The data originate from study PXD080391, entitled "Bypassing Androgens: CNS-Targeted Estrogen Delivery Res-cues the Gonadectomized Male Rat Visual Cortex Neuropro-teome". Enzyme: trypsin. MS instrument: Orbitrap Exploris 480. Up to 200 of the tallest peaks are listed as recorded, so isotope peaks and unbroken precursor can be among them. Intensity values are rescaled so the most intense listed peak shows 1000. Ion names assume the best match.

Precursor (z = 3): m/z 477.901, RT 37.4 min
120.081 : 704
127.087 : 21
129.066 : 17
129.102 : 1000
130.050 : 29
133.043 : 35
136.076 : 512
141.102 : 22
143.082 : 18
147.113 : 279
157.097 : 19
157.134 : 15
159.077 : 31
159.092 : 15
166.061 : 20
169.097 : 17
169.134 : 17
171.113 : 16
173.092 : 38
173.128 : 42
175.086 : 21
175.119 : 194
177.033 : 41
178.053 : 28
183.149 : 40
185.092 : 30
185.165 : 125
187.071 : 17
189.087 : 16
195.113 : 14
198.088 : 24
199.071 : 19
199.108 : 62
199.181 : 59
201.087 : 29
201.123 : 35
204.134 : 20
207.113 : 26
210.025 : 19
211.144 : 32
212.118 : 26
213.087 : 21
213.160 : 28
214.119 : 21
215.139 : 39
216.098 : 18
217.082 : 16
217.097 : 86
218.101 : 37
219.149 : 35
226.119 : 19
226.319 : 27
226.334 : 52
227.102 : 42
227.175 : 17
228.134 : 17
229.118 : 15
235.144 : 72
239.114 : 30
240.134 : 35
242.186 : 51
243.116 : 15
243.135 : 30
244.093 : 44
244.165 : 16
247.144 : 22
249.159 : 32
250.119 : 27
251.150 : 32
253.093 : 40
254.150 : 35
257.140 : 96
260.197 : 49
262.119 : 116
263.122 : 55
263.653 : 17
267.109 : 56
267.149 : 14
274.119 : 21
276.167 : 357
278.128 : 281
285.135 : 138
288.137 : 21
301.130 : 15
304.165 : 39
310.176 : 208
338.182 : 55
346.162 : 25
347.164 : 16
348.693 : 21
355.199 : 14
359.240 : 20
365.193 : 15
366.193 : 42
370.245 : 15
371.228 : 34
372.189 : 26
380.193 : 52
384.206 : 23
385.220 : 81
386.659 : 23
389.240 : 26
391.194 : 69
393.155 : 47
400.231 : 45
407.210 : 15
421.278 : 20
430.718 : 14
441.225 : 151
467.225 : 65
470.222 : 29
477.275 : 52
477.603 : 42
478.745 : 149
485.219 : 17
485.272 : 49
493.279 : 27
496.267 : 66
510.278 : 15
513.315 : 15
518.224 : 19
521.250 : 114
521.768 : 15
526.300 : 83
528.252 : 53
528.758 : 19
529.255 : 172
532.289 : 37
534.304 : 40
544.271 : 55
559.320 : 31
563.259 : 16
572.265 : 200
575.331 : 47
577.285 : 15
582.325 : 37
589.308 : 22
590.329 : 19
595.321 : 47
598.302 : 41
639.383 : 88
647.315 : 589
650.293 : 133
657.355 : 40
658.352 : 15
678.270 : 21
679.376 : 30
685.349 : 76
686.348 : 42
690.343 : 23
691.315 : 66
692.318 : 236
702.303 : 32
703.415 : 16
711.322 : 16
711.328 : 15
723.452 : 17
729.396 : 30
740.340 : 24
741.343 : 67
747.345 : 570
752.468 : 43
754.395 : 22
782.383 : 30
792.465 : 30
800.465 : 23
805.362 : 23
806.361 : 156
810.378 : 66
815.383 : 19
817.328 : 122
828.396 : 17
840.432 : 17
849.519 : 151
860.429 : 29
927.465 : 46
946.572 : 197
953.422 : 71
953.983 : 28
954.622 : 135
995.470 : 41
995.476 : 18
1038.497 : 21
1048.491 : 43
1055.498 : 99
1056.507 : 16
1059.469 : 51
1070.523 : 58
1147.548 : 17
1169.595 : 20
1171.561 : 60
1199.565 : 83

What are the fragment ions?
  120.081 immonium F
  175.119 y(1)
  257.140 a(2)
  278.128 y(2)
  285.135 b(2)
  288.137 int VGM
  304.165 int FVG
  355.199 int PEK
  366.193 b(3)-H2O
  384.206 b(3)
  393.155 y(3)
  430.718 y(7)(2+)
  441.225 b(4)
  470.222 int PEKD
  521.250 y(4)
  544.271 a(5)
  572.265 b(5)
  650.293 y(5)
  657.355 a(6)
  658.352 a(6) isotope
  685.349 b(6)
  686.348 b(6) isotope
  747.345 y(6)
  860.429 y(7)
  1048.491 y(9)

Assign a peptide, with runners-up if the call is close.
HFVGMLPEKDCR, probability 99%

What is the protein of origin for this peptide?
Destrin (Dstn, Q7M0E3), residues 70 to 81 (shared; other genes: 1).